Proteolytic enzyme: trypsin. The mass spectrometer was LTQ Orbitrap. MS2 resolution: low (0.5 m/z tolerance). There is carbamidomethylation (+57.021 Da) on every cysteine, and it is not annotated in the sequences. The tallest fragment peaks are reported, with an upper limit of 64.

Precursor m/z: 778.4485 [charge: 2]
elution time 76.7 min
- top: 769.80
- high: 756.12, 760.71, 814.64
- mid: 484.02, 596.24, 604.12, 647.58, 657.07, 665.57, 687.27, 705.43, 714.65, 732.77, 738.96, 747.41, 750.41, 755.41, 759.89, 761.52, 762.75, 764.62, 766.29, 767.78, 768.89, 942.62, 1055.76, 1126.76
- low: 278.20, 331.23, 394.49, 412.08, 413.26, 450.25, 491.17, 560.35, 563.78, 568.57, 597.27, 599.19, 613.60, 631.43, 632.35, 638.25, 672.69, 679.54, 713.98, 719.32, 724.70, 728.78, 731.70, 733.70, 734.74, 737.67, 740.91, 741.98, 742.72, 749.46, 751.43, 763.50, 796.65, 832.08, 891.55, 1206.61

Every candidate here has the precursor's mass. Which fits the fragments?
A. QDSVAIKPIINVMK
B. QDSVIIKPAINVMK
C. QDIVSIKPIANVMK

A, that is, QDSVAIKPIINVMK. Ion types: b and y; matched: 14 for A, 10 for B and 5 for C.

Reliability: secure, 99%
Annotation: 769.80 [parent-H2O++], 814.64 [y7], 657.07 [y12++], 942.62 [y8], 484.02 [b5-NH3], 1126.76 [y10], 604.12 [y5], 1055.76 [y9], 714.65 [y13++], 596.24 [b6-H2O], 413.26 [b4-NH3], 491.17 [y4], 278.20 [y2], 331.23 [b3]